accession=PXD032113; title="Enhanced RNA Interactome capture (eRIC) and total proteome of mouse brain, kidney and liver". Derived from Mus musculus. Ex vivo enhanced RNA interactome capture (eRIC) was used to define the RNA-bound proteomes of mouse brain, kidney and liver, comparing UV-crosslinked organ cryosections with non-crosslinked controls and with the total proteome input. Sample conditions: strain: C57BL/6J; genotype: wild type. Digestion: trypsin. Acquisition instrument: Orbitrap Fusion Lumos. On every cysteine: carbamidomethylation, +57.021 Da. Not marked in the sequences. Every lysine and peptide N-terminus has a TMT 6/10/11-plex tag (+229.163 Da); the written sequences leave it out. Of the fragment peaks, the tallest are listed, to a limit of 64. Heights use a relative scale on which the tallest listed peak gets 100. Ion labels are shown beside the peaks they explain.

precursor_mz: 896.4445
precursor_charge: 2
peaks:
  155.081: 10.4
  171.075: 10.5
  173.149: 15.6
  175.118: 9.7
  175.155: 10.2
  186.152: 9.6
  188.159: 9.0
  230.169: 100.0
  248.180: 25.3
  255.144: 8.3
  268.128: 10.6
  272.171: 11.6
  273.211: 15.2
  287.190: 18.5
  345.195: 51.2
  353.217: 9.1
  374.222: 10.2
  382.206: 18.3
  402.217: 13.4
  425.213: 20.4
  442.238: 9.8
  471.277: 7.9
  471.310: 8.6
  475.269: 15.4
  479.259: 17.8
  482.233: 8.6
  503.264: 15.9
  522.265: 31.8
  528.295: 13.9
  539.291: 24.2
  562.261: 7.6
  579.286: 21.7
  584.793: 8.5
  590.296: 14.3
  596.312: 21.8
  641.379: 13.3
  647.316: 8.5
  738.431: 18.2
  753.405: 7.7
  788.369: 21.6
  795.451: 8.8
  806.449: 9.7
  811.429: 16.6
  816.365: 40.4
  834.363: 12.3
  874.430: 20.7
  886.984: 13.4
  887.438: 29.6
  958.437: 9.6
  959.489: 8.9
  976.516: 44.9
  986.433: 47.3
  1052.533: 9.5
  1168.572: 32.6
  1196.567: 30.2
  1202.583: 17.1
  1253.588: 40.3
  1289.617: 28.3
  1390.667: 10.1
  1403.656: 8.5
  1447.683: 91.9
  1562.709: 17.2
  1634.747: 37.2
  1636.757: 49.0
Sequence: no confident match
Neutral mass: 1790.874 Da